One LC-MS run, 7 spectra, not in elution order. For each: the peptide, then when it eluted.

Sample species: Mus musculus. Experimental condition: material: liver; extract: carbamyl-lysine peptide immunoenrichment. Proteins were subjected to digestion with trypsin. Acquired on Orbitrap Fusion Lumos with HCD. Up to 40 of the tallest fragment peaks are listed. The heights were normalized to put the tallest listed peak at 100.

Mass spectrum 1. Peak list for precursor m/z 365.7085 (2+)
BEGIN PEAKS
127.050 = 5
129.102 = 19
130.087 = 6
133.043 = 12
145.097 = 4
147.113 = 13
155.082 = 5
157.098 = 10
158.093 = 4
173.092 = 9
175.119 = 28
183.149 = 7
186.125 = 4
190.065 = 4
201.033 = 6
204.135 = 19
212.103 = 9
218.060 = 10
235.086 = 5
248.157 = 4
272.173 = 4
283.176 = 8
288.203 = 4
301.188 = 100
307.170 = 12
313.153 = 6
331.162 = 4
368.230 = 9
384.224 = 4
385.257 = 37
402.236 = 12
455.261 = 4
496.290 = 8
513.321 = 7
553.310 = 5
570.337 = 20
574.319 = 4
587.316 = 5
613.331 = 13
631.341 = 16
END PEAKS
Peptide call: VGTATPGK [0.99]
Fragment annotation:
BEGIN PEAKS
127.050 = 5 (unassigned)
129.102 = 19 (a2)
130.087 = 6 (y1-NH3)
133.043 = 12 (unassigned)
145.097 = 4 (internal-TA-CO)
147.113 = 13 (y1)
155.082 = 5 (internal-PG)
157.098 = 10 (b2)
158.093 = 4 (unassigned)
173.092 = 9 (internal-TA)
175.119 = 28 (unassigned)
183.149 = 7 (unassigned)
186.125 = 4 (y2-H2O)
190.065 = 4 (unassigned)
201.033 = 6 (unassigned)
204.135 = 19 (y2)
212.103 = 9 (unassigned)
218.060 = 10 (unassigned)
235.086 = 5 (unassigned)
248.157 = 4 (unassigned)
272.173 = 4 (unassigned)
283.176 = 8 (y3-H2O)
288.203 = 4 (unassigned)
301.188 = 100 (y3)
307.170 = 12 (y7-H2O²⁺)
313.153 = 6 (unassigned)
331.162 = 4 (internal-GTAT)
368.230 = 9 (unassigned)
384.224 = 4 (y4-H2O)
385.257 = 37 (unassigned)
402.236 = 12 (y4)
455.261 = 4 (y5-H2O)
496.290 = 8 (unassigned)
513.321 = 7 (unassigned)
553.310 = 5 (unassigned)
570.337 = 20 (unassigned)
574.319 = 4 (y6)
587.316 = 5 (unassigned)
613.331 = 13 (y7-H2O)
631.341 = 16 (y7)
END PEAKS
RT: 11.6 min

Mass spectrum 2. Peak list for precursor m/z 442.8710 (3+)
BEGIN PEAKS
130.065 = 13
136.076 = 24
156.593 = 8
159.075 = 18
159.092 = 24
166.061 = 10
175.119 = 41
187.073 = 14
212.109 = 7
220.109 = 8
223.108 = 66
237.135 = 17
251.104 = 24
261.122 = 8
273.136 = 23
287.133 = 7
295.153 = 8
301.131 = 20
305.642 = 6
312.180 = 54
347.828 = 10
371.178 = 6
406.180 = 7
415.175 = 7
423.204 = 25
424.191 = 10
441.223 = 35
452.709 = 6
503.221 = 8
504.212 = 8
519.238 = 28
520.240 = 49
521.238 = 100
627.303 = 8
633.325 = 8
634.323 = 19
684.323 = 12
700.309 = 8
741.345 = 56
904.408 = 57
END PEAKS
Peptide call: DAVHYGGWEHR [0.99]
Fragment annotation:
BEGIN PEAKS
130.065 = 13 (unassigned)
136.076 = 24 (immonium Y)
156.593 = 8 (y2²⁺)
159.075 = 18 (a2)
159.092 = 24 (immonium W)
166.061 = 10 (unassigned)
175.119 = 41 (y1)
187.073 = 14 (b2)
212.109 = 7 (y3-H2O²⁺)
220.109 = 8 (unassigned)
223.108 = 66 (unassigned)
237.135 = 17 (internal-VH)
251.104 = 24 (unassigned)
261.122 = 8 (unassigned)
273.136 = 23 (internal-HY-CO)
287.133 = 7 (unassigned)
295.153 = 8 (y2-NH3)
301.131 = 20 (internal-HY)
305.642 = 6 (y4-NH3²⁺)
312.180 = 54 (y2)
347.828 = 10 (y8³⁺)
371.178 = 6 (y6²⁺)
406.180 = 7 (unassigned)
415.175 = 7 (internal-HYGG)
423.204 = 25 (b4)
424.191 = 10 (y3-NH3)
441.223 = 35 (y3)
452.709 = 6 (y7²⁺)
503.221 = 8 (unassigned)
504.212 = 8 (unassigned)
519.238 = 28 (unassigned)
520.240 = 49 (unassigned)
521.238 = 100 (y8²⁺)
627.303 = 8 (y4)
633.325 = 8 (unassigned)
634.323 = 19 (unassigned)
684.323 = 12 (y5)
700.309 = 8 (b7)
741.345 = 56 (y6)
904.408 = 57 (y7)
END PEAKS
RT: 22.4 min

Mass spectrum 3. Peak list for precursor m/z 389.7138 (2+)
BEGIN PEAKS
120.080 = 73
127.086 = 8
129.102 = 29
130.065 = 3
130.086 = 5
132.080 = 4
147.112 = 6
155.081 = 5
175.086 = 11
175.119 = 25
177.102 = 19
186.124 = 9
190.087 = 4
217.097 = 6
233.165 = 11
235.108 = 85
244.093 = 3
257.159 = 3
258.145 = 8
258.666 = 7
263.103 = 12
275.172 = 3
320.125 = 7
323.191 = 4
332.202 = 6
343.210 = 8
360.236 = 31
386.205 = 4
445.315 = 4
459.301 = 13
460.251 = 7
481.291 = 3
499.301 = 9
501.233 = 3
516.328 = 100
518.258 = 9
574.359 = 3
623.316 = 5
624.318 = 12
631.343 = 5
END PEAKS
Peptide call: DFGVGKR [0.99]
Fragment annotation:
BEGIN PEAKS
120.080 = 73 (immonium F)
127.086 = 8 (unassigned)
129.102 = 29 (unassigned)
130.065 = 3 (unassigned)
130.086 = 5 (unassigned)
132.080 = 4 (unassigned)
147.112 = 6 (unassigned)
155.081 = 5 (unassigned)
175.086 = 11 (unassigned)
175.119 = 25 (y1)
177.102 = 19 (unassigned)
186.124 = 9 (internal-GK)
190.087 = 4 (unassigned)
217.097 = 6 (unassigned)
233.165 = 11 (unassigned)
235.108 = 85 (a2)
244.093 = 3 (unassigned)
257.159 = 3 (unassigned)
258.145 = 8 (unassigned)
258.666 = 7 (y5²⁺)
263.103 = 12 (b2)
275.172 = 3 (unassigned)
320.125 = 7 (b3)
323.191 = 4 (unassigned)
332.202 = 6 (y6²⁺)
343.210 = 8 (y3-NH3)
360.236 = 31 (y3)
386.205 = 4 (unassigned)
445.315 = 4 (unassigned)
459.301 = 13 (y4)
460.251 = 7 (unassigned)
481.291 = 3 (unassigned)
499.301 = 9 (y5-NH3)
501.233 = 3 (unassigned)
516.328 = 100 (y5)
518.258 = 9 (unassigned)
574.359 = 3 (unassigned)
623.316 = 5 (unassigned)
624.318 = 12 (unassigned)
631.343 = 5 (unassigned)
END PEAKS
RT: 17.3 min

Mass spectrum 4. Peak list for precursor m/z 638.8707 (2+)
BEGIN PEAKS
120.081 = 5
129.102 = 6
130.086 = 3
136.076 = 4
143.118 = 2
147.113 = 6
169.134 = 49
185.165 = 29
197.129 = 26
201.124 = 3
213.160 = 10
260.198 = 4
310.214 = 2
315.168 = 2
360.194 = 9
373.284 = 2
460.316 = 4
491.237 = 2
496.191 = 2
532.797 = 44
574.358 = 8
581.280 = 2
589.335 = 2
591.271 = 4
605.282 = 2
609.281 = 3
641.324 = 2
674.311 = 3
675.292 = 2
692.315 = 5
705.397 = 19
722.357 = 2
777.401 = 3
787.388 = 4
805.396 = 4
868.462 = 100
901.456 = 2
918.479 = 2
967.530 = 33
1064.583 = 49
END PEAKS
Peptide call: VLPVYMNSLLK [0.99]
Fragment annotation:
BEGIN PEAKS
120.081 = 5 (unassigned)
129.102 = 6 (y1-H2O)
130.086 = 3 (y1-NH3)
136.076 = 4 (immonium Y)
143.118 = 2 (unassigned)
147.113 = 6 (y1)
169.134 = 49 (internal-PV-CO)
185.165 = 29 (a2)
197.129 = 26 (internal-PV)
201.124 = 3 (internal-SL)
213.160 = 10 (b2)
260.198 = 4 (y2)
310.214 = 2 (b3)
315.168 = 2 (internal-NSL)
360.194 = 9 (internal-PVY)
373.284 = 2 (y3)
460.316 = 4 (y4)
491.237 = 2 (internal-PVYM)
496.191 = 2 (internal-YMNS)
532.797 = 44 (y9²⁺)
574.358 = 8 (y5)
581.280 = 2 (unassigned)
589.335 = 2 (y10²⁺)
591.271 = 4 (unassigned)
605.282 = 2 (unassigned)
609.281 = 3 (unassigned)
641.324 = 2 (unassigned)
674.311 = 3 (unassigned)
675.292 = 2 (unassigned)
692.315 = 5 (unassigned)
705.397 = 19 (y6)
722.357 = 2 (unassigned)
777.401 = 3 (unassigned)
787.388 = 4 (unassigned)
805.396 = 4 (unassigned)
868.462 = 100 (y7)
901.456 = 2 (unassigned)
918.479 = 2 (unassigned)
967.530 = 33 (y8)
1064.583 = 49 (y9)
END PEAKS
RT: 46.5 min

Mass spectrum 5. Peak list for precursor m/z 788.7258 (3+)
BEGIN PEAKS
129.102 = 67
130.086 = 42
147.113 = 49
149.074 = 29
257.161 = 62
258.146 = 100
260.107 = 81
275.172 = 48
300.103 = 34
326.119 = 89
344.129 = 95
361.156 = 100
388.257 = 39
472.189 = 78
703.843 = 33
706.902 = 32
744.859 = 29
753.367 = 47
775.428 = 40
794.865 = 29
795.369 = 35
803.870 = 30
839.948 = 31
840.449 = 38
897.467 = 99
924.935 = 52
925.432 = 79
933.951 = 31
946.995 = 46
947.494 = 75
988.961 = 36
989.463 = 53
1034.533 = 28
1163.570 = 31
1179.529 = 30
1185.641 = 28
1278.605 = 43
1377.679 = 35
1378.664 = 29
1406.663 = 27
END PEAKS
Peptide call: (pyro)-QTMQVDEHARPQTTLEQLQK [0.99]
Fragment annotation:
BEGIN PEAKS
129.102 = 67 (y1-H2O)
130.086 = 42 (y1-NH3)
147.113 = 49 (y1)
149.074 = 29 (unassigned)
257.161 = 62 (y2-H2O)
258.146 = 100 (y2-NH3)
260.107 = 81 (internal-MQ)
275.172 = 48 (y2)
300.103 = 34 (unassigned)
326.119 = 89 (b3-H2O)
344.129 = 95 (b3)
361.156 = 100 (internal-TMQ)
388.257 = 39 (y3)
472.189 = 78 (b4)
703.843 = 33 (unassigned)
706.902 = 32 (y12²⁺)
744.859 = 29 (unassigned)
753.367 = 47 (unassigned)
775.428 = 40 (y13²⁺)
794.865 = 29 (b14-H2O²⁺)
795.369 = 35 (b14-NH3²⁺)
803.870 = 30 (b14²⁺)
839.948 = 31 (y14²⁺)
840.449 = 38 (y14²⁺ isotope)
897.467 = 99 (y15²⁺)
924.935 = 52 (b16²⁺)
925.432 = 79 (b16²⁺ isotope)
933.951 = 31 (unassigned)
946.995 = 46 (y16²⁺)
947.494 = 75 (y16²⁺ isotope)
988.961 = 36 (b17²⁺)
989.463 = 53 (b17²⁺ isotope)
1034.533 = 28 (unassigned)
1163.570 = 31 (unassigned)
1179.529 = 30 (b10)
1185.641 = 28 (y10)
1278.605 = 43 (unassigned)
1377.679 = 35 (unassigned)
1378.664 = 29 (unassigned)
1406.663 = 27 (unassigned)
END PEAKS
RT: 33.5 min

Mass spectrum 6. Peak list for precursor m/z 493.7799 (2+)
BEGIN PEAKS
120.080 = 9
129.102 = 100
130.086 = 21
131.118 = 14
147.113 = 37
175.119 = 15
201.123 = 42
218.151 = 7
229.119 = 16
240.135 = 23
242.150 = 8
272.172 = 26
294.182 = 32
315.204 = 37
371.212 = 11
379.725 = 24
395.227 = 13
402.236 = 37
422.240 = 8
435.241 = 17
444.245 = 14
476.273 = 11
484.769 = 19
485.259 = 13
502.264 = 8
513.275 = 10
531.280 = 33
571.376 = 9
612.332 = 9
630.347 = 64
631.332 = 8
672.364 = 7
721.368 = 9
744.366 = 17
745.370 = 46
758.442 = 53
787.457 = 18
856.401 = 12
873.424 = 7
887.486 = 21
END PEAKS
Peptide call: VEKVESPAK [0.99]
Fragment annotation:
BEGIN PEAKS
120.080 = 9 (unassigned)
129.102 = 100 (y1-H2O)
130.086 = 21 (y1-NH3)
131.118 = 14 (unassigned)
147.113 = 37 (y1)
175.119 = 15 (unassigned)
201.123 = 42 (a2)
218.151 = 7 (y2)
229.119 = 16 (b2)
240.135 = 23 (unassigned)
242.150 = 8 (unassigned)
272.172 = 26 (unassigned)
294.182 = 32 (unassigned)
315.204 = 37 (y3)
371.212 = 11 (y7-NH3²⁺)
379.725 = 24 (y7²⁺)
395.227 = 13 (unassigned)
402.236 = 37 (y4)
422.240 = 8 (unassigned)
435.241 = 17 (y8-H2O²⁺)
444.245 = 14 (y8²⁺)
476.273 = 11 (unassigned)
484.769 = 19 (unassigned)
485.259 = 13 (unassigned)
502.264 = 8 (unassigned)
513.275 = 10 (unassigned)
531.280 = 33 (y5)
571.376 = 9 (unassigned)
612.332 = 9 (y6-H2O)
630.347 = 64 (y6)
631.332 = 8 (unassigned)
672.364 = 7 (b6)
721.368 = 9 (unassigned)
744.366 = 17 (unassigned)
745.370 = 46 (unassigned)
758.442 = 53 (y7)
787.457 = 18 (unassigned)
856.401 = 12 (unassigned)
873.424 = 7 (unassigned)
887.486 = 21 (y8)
END PEAKS
RT: 13.4 min

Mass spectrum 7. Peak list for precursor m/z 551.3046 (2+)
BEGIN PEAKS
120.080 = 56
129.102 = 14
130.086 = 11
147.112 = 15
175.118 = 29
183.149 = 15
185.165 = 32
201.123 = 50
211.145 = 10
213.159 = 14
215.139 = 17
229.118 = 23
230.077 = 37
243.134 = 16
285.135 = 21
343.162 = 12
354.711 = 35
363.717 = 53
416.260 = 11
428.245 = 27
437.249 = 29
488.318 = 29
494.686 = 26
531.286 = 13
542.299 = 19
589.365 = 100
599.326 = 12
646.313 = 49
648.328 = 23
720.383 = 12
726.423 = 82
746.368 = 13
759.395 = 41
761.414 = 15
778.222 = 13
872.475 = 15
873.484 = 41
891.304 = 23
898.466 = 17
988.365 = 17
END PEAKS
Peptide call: DLFHTSILR [0.99]
Fragment annotation:
BEGIN PEAKS
120.080 = 56 (immonium F)
129.102 = 14 (unassigned)
130.086 = 11 (unassigned)
147.112 = 15 (unassigned)
175.118 = 29 (y1)
183.149 = 15 (unassigned)
185.165 = 32 (unassigned)
201.123 = 50 (a2)
211.145 = 10 (unassigned)
213.159 = 14 (unassigned)
215.139 = 17 (unassigned)
229.118 = 23 (b2)
230.077 = 37 (unassigned)
243.134 = 16 (unassigned)
285.135 = 21 (internal-FH)
343.162 = 12 (unassigned)
354.711 = 35 (y6-H2O²⁺)
363.717 = 53 (y6²⁺)
416.260 = 11 (unassigned)
428.245 = 27 (y7-H2O²⁺)
437.249 = 29 (y7²⁺)
488.318 = 29 (y4)
494.686 = 26 (unassigned)
531.286 = 13 (unassigned)
542.299 = 19 (prec-H2O²⁺)
589.365 = 100 (y5)
599.326 = 12 (unassigned)
646.313 = 49 (unassigned)
648.328 = 23 (unassigned)
720.383 = 12 (unassigned)
726.423 = 82 (y6)
746.368 = 13 (unassigned)
759.395 = 41 (unassigned)
761.414 = 15 (unassigned)
778.222 = 13 (unassigned)
872.475 = 15 (unassigned)
873.484 = 41 (y7)
891.304 = 23 (unassigned)
898.466 = 17 (unassigned)
988.365 = 17 (unassigned)
END PEAKS
Probably co-isolated: DNLIDDLQR (2+, m/z 551.28): b2 230.08, b3 343.16, y3 416.26, y4 531.29, y5 646.31, y6 759.40, y7 872.48
RT: 39.4 min